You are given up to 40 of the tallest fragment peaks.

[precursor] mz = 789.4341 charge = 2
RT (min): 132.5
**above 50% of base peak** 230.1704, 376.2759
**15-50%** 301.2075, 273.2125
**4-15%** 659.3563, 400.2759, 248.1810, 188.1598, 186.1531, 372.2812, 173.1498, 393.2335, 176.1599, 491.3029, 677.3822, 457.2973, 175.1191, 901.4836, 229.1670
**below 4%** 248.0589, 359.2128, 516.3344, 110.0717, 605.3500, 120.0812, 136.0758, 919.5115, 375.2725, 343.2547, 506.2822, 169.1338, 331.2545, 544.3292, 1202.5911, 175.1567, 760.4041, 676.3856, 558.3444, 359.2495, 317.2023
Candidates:
#1 [TMT6plex]-AVGSDEIWDK[TMT6plex] (99%)
Monoisotopic mass: 1576.8503 Da
Backbone bonds with an ion: 8 of 9
Precursor neutral mass: 1576.854 Da
Residues whose order the peaks leave open: E6-I7
Marked peaks: whole tag = 230.1704 | a1 = 273.2125 | b1 = 301.2075 | y1-NH3 = 359.2495 | a2 = 372.2812 | y1 = 376.2759 | b2 = 400.2759 | b3 = 457.2973 | y2 = 491.3029 | a4 = 516.3344 | b4 = 544.3292 | b5 = 659.3563 | y3 = 677.3822 | b7 = 901.4836 | y5 = 919.5115 | b9 = 1202.5911

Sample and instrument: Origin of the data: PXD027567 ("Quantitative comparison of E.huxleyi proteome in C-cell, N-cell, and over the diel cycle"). Source organism: Emiliania huxleyi. Peptides were produced with trypsin as the protease. Fragmentation was carried out by HCD, with Q Exactive HF as the instrument.